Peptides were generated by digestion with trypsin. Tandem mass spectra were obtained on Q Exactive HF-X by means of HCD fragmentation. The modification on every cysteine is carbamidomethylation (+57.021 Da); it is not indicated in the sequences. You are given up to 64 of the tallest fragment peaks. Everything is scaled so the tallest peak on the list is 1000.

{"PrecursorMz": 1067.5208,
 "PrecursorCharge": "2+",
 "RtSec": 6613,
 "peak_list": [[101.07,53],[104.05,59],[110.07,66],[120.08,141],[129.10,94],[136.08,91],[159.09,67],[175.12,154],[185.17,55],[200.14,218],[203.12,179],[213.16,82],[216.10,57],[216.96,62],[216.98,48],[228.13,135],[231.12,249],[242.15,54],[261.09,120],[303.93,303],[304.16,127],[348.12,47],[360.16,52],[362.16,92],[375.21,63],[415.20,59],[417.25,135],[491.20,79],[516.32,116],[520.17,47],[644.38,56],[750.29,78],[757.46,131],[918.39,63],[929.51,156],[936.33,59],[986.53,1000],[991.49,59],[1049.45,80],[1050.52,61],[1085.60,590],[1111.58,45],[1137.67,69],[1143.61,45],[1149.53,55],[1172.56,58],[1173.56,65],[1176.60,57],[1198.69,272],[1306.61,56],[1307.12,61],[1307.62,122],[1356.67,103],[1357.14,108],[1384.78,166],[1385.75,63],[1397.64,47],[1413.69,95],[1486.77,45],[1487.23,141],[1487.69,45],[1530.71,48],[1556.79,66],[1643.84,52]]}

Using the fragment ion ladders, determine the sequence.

Charge 2+ and m/z 1067.5208 put the neutral mass of the precursor at 2133.027 Da.

Take water plus a proton (19.018) as the start and read the y series from the C-terminus:
y1 175.12: +156.10 = R
y2 304.16: +129.04 = E
y3 417.25: +113.09 = L/I
y4 516.32: +99.07 = V
y5 644.38: +128.06 = Q
y6 757.46: +113.08 = L/I
y8 929.51: +172.05 = maybe D + G; order not shown
y9 986.53: +57.02 = G
y10 1085.60: +99.07 = V
y11 1198.69: +113.09 = L/I
y12 1384.78: +186.09 = W
Step from the final y ion to the whole peptide (MH+): 749.25 = residues left unassigned

b-ion ladder, read starting at the N-terminus, from a single proton (1.007):
b2 231.12: +230.11 = maybe M + V; order not shown
b3 362.16: +131.04 = M
b4 491.20: +129.04 = E
b ion 750.29: +259.09 = maybe C(+57.02) + V, or M + Q; order not shown
b ion 1049.45: +299.16 = maybe L/I + W; order not shown

Putting the steps together: <230.11>ME<259.09>WLVG<172.05>LQVLER. This is not a full sequence. Read L as L or I.

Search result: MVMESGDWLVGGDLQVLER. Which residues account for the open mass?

MV weighs 230.109, for the gap of 230.11.
SGD weighs 259.080, for the gap of 259.09.
GD weighs 172.048, for the gap of 172.05.
Total: 2133.023 Da calculated, 2133.027 Da from the precursor.

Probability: 99%
Ions assigned: 101.07: immonium Q; 104.05: immonium M; 159.09: immonium W; 175.12: y1; 185.17: internal-LV-CO; 200.14: internal-QV-CO; 203.12: a2; 213.16: internal-LV; 228.13: internal-QV; 231.12: b2; 242.15: internal-LQ; 261.09: internal-ME; 304.16: y2; 348.12: internal-MES; 360.16: internal-VME; 362.16: b3; 415.20: internal-DWL; 417.25: y3; 491.20: b4; 516.32: y4; 644.38: y5; 750.29: b7; 757.46: y6; 929.51: y8; 986.53: y9; 1049.45: b9; 1085.60: y10; 1198.69: y11; 1384.78: y12; 1556.79: y14; 1643.84: y15